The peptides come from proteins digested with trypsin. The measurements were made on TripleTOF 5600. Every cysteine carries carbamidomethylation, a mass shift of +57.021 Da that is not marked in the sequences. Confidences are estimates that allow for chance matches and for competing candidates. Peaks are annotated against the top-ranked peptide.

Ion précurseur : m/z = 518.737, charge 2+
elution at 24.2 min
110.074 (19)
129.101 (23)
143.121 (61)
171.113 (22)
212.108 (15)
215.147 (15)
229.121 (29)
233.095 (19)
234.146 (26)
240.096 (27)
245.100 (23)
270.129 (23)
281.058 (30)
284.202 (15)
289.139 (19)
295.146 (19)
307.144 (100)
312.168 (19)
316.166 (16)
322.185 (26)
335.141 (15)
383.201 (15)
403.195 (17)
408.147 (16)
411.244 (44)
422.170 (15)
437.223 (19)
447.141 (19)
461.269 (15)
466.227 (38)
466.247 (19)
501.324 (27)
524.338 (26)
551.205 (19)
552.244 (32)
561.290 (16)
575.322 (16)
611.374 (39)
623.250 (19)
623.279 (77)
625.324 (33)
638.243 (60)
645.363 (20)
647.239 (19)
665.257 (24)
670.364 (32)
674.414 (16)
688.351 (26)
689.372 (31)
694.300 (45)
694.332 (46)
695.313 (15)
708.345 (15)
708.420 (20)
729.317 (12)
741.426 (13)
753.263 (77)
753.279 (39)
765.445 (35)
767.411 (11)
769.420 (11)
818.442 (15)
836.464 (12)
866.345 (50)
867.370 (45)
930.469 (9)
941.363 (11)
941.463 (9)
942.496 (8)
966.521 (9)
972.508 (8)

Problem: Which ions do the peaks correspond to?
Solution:
- 307.144: y(2)+ +CK
- 422.170: y(3)+ +D
- 551.205: y(4)+ +E
- 638.243: y(5)+ +S
- 753.279: y(6)+ +D
- 866.345: y(7)+ +L
- 171.113: b(2)+ +GL
- 284.202: b(3)+ +L
- 129.101: y(1)-H2O+

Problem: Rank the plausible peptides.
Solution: GLLDSEDCK [firm, 99%]

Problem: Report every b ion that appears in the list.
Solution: b2 and b3.